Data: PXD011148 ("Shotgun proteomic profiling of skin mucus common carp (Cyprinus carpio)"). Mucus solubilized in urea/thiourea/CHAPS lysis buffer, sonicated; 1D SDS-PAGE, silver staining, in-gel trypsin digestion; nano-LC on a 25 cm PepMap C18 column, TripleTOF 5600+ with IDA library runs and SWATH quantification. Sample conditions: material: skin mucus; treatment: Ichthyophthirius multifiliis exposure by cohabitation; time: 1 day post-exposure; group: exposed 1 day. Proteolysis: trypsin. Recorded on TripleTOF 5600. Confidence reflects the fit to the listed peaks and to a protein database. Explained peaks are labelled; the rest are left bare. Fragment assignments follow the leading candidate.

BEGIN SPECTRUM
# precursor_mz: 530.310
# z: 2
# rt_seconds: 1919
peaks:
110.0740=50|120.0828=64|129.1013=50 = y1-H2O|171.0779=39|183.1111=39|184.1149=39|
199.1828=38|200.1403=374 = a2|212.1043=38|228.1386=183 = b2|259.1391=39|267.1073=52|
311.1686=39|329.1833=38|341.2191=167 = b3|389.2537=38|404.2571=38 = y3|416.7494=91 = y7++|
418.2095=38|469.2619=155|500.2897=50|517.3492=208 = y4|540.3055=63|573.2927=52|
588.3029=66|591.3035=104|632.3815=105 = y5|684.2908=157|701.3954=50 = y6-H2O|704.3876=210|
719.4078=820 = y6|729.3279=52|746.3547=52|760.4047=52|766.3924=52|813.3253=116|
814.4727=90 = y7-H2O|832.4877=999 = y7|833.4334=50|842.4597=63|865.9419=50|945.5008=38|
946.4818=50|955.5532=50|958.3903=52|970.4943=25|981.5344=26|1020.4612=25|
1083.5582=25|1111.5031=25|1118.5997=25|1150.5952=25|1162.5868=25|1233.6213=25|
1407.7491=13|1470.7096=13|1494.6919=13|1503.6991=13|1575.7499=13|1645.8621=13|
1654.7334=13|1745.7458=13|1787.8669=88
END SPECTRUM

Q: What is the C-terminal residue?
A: The residue is lysine (K).

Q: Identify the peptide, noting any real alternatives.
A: NLLSDITRK [almost certain]

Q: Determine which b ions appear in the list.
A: b2 and b3.